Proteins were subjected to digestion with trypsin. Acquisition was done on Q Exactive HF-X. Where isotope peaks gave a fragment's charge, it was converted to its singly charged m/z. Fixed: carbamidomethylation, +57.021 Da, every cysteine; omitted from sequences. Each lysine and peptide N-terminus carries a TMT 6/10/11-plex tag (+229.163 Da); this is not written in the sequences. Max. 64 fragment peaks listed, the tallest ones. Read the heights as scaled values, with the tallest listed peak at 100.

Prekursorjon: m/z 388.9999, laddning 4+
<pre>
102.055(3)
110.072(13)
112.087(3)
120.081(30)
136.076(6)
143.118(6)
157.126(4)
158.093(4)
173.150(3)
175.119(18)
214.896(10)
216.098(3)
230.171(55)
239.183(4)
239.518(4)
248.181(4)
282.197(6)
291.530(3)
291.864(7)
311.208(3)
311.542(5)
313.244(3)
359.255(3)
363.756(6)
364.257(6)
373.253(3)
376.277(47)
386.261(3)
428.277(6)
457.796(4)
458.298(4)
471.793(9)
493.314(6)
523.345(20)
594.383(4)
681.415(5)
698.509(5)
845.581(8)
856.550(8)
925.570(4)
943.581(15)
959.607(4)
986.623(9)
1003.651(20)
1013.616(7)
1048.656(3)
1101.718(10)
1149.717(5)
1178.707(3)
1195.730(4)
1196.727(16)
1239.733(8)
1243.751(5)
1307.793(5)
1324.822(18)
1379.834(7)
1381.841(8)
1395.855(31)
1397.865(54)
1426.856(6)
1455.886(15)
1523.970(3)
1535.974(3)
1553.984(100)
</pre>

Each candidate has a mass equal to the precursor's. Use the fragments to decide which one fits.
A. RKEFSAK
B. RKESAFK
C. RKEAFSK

B (RKESAFK). A count of matched b and y ions gives 3 for A, 6 for B and 3 for C.

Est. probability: 98%
Fragment matches: {"y(1)+": 376.277, "y(2)+": 523.345, "y(3)+": 594.383, "y(4)+": 681.415, "b(3)+++": 291.530, "b(4)+": 959.607, "y(6)-H2O+": 1149.717, "b(2)-NH3++": 363.756, "b(3)-NH3++": 428.277, "b(4)-NH3++": 471.793, "b(5)-NH3+": 1013.616, "immonium E": 102.055, "immonium R-NH3": 112.087, "immonium F": 120.081, "intact tag": 230.171}